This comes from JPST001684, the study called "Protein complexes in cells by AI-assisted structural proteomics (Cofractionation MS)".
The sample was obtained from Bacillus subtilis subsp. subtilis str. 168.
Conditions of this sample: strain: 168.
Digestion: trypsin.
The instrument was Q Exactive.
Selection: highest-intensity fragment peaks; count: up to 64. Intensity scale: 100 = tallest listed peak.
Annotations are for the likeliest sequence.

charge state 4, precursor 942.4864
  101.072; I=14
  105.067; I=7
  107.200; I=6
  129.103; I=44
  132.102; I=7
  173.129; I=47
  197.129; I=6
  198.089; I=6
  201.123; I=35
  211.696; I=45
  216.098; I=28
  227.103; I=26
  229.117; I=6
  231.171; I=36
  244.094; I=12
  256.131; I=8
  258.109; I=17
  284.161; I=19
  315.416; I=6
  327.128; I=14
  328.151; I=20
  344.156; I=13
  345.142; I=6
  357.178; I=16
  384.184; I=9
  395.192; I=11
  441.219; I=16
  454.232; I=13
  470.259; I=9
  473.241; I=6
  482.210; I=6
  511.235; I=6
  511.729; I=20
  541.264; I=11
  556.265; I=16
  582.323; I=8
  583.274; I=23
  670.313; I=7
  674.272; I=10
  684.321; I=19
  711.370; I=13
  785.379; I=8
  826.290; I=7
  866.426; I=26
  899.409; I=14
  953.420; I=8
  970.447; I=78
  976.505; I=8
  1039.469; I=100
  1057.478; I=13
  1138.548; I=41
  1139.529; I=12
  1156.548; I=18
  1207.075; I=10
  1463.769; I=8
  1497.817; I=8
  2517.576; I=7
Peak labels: 132.102: y1; 231.171: y2; 227.103: b2; 328.151: b3; 556.265: b5; 684.321: b6; 899.409: b8; 970.447: b9; 1057.478: b10; 1156.548: b11; 953.420: b9-NH3; 1039.469: b10-H2O; 1138.548: b11-H2O; 1139.529: b11-NH3; 173.129: int(SL-CO); 198.089: int(TN-H2O); 201.123: int(SL); 216.098: int(TN); 229.117: int(ID); 244.094: int(DQ); 258.109: int(QE); 327.128: int(DQT-H2O); 344.156: int(QTN); 345.142: int(DQT); 357.178: int(IDQ); 454.232: int(PEVQ); 470.259: int(QDLI); 583.274: int(PEVQE); 101.072: Imm-Q
Candidates:
#1 PETIDQTNASVSQSQQDLIDQLLKPEVQESLTVL (0.90)
Molecular formula: C161H268N42O61; Calculated monoisotopic mass: 3765.9160 Da; Precursor error: +0.1 ppm; Matched intensity: 66%; Observed mass: 3765.916 Da; Termini: one end was not made by the enzyme